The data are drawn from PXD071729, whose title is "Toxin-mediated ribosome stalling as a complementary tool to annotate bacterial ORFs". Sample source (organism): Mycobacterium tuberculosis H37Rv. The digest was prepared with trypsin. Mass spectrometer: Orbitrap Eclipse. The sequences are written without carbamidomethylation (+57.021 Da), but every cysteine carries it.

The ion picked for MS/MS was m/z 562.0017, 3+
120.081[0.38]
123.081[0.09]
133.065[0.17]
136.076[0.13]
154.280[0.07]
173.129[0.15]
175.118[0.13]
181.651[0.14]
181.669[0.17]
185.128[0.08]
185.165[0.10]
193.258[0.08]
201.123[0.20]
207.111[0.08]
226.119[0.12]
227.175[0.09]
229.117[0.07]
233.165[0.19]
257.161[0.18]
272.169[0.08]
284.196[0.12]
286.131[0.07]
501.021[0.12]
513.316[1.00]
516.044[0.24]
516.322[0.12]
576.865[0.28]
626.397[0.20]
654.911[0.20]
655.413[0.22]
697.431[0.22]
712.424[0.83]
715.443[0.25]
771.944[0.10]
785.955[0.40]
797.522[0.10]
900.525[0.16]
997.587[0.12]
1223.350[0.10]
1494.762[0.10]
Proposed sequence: IFDGVSLALLVGARPR
Probability: 90%
Chemical formula: C77H130N22O20; Theoretical neutral mass: 1682.9832 Da; Species: Mycobacterium tuberculosis; Measured neutral mass: 1682.983 Da; Order not fixed by the main ion series: S6-R14
What each peak is: {"y1": 175.118, "y2": 272.169, "y11++": 576.865, "y12++": 626.397, "y13++": 654.911, "y14++": 712.424, "y15++": 785.955, "a2": 233.165, "imm. F": 120.081, "y13++ M+1": 655.413}